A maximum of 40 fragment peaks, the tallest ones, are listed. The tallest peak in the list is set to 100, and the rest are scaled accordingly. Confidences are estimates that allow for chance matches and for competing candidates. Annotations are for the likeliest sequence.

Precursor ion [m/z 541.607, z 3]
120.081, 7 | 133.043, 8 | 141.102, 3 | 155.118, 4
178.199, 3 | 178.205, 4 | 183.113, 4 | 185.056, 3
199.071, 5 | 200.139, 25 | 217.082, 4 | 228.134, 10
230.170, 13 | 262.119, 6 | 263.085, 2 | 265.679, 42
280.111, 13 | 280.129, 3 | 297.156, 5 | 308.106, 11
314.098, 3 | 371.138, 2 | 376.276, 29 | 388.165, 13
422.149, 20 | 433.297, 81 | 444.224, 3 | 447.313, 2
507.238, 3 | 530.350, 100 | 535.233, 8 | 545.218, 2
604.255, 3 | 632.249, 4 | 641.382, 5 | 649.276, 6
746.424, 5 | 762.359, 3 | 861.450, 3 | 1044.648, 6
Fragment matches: 376.276 (y1), 433.297 (y2), 530.350 (y3), 265.679 (y3++), 746.424 (y5), 861.450 (y6), 228.134 (b2), 388.165 (b3), 535.233 (b4), 649.276 (b5), 762.359 (b6), 641.382 (y4-H2O), 371.138 (b3-NH3), 632.249 (b5-NH3), 200.139 (a2), 507.238 (a4), 199.071 (internal-SE-H2O), 217.082 (internal-SE), 262.119 (internal-FN), 280.111 (internal-C(+57.02)F-CO), 308.106 (internal-C(+57.02)F), 422.149 (internal-C(+57.02)FN), 120.081 (imm. F), 133.043 (imm. C(cam)), 230.170 (intact tag)
Best candidate: NIC(+57.02)FNIDSEPGK(+229.16)
Confidence: 0.99
Lower-ranked matches: none
Modifications: carbamidomethylation on C3 and a TMT 6/10/11-plex tag on K12; Molecular formula: C67[13C]4H112N17[15N]O23S; Measured neutral mass: 1621.799 Da

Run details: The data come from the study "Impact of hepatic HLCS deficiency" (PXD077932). The sample was obtained from Mus musculus. The sample: run type: fraction series; material: liver; genotype: Hlcs floxed; time: 24 h fasted; tmt mix: eGFP-injected control and iCre-injected Hlcs liver knockout; fraction: 19. The enzyme used for digestion was trypsin. These are HCD spectra acquired on Orbitrap Fusion Lumos.